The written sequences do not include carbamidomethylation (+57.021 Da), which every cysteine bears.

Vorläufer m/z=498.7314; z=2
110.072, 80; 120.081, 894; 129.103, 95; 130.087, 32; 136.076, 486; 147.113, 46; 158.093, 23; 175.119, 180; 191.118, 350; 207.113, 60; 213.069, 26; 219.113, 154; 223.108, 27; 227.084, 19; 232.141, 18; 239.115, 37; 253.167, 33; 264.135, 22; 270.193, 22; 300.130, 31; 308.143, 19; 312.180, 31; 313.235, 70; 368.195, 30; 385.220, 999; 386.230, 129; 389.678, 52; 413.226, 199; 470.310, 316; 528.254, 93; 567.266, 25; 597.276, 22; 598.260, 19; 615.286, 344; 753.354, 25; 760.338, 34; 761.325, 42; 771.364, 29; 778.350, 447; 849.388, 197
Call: FAYSDTHR
Est. probability: 99%
Mods: none | Share of listed intensity explained: 64% | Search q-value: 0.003 | Observed mass: 995.448 Da | Specificity: one end was not made by the enzyme | Order taken from the database: none
Peak labels:
mz,ion
120.08,Imm-F
136.08,Imm-Y
778.35,y6+
191.12,a2+
615.29,y5+
413.23,y3+
849.39,y7+
175.12,y1+
219.11,b2+
528.25,y4+
110.07,Imm-H
389.68,y6++
761.33,y6-NH3+
239.12,int(TH)
760.34,y6-H2O+
312.18,y2+
158.09,y1-NH3+
597.28,y5-H2O+
598.26,y5-NH3+
308.14,y5++

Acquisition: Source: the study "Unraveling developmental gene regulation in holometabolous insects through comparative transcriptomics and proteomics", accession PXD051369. Sample origin: Bombyx mori. Conditions of this sample: material: whole animal; time: pupa, day 3 post-pupation; stage: pupa. Enzyme used for proteolysis: trypsin. Which instrument and fragmentation? Orbitrap Exploris 480 and HCD.